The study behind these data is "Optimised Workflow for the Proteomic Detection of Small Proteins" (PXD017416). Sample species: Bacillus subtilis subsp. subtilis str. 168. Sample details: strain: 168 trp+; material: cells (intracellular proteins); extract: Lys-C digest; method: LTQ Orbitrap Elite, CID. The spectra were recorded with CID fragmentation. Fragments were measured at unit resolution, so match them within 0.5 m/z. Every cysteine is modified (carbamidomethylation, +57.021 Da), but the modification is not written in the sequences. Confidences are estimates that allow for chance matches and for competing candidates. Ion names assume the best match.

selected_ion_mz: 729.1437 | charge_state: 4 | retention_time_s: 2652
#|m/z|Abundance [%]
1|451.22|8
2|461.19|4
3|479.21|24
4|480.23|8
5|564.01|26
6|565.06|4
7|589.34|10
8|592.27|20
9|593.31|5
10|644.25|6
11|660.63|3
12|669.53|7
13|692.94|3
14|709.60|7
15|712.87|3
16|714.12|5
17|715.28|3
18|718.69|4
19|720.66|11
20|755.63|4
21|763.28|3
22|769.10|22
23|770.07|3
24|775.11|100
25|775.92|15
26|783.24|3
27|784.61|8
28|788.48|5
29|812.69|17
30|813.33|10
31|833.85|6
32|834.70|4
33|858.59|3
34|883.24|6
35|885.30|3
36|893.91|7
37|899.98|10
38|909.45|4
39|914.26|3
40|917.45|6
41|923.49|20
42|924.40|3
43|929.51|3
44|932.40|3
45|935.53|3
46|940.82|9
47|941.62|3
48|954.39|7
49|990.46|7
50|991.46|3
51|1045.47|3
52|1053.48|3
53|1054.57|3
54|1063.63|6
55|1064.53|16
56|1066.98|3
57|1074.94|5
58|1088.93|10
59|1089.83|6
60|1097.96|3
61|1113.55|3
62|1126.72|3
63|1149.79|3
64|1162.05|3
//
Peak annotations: {"y7": 755.63, "y16^3+": 589.34, "y17^2+": 940.82, "y19^2+": 1063.63, "y21^3+": 775.11, "y22^3+": 812.69, "b4": 479.21, "b5": 592.27, "b7": 788.48, "b19^3+": 720.66, "b25^3+": 923.49, "b4-H2O": 461.19, "y21-H2O^3+ or y21-NH3^3+": 769.10, "b4 M+1": 480.23, "b5 M+1": 593.31}
Putative peptide: (pyro)-QETHLPVFVDVTHSTGRRDLLLPTAK, very strong
PTMs: cyclisation to pyroglutamate on the N-terminus | Explained intensity: 49% | Bond coverage: 7 of 25 | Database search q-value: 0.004 | From protein: Protein AroA(G) (aroA, P39912) | Observed mass: 2912.546 Da